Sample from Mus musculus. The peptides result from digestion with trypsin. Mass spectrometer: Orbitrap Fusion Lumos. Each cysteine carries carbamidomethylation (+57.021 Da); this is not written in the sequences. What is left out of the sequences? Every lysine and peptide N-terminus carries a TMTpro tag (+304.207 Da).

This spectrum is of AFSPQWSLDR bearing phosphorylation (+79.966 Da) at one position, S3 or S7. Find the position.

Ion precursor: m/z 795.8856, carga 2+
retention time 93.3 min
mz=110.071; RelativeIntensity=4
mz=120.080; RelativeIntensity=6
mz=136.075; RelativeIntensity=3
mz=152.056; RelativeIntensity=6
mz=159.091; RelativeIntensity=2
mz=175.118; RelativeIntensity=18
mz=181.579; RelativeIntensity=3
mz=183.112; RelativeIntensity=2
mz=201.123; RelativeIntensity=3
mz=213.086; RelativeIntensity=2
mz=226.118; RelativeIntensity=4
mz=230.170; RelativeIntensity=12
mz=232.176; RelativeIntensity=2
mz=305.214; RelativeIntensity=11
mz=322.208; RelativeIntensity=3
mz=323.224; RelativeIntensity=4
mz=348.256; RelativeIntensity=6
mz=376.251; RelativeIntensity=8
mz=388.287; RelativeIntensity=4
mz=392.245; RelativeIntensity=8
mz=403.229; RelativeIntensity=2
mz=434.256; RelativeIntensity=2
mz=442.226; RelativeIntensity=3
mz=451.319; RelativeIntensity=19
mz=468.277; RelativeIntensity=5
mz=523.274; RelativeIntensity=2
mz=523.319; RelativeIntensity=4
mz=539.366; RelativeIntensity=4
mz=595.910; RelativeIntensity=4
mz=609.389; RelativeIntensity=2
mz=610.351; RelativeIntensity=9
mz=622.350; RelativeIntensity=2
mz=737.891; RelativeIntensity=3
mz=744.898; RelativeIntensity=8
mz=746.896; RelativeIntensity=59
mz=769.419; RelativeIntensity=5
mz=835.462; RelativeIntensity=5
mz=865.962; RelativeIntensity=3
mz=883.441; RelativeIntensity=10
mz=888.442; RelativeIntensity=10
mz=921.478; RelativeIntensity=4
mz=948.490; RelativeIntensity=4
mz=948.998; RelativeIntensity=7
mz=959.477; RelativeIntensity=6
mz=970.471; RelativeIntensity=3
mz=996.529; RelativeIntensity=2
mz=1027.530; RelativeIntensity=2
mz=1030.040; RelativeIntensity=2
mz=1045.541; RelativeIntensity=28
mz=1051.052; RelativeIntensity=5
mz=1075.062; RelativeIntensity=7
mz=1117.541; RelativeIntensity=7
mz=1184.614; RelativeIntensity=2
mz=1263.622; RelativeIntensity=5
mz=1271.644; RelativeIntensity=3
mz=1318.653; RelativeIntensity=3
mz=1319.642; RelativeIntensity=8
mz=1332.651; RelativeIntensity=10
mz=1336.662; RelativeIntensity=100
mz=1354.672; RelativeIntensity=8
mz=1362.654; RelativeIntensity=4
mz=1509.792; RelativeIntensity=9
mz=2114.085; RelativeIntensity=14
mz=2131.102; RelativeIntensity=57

For b3 at 610.351 and b5 at 835.462, S7 gives a match and placement on S3 gives none. The peptide is AFSPQWS[+79.9663]LDR, with the modification on S7.

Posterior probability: 99%
Peak labels:
746.90  precursor-H3PO4^2+
175.12  y1
305.21  tag ion
883.44  y7-H3PO4
610.35  b3
376.25  b1
1117.54  y9-H3PO4
120.08  imm. F
348.26  a1
835.46  b5
523.32  b2
442.23  y7-H3PO4^2+
970.47  y8-H3PO4
403.23  y3
159.09  imm. W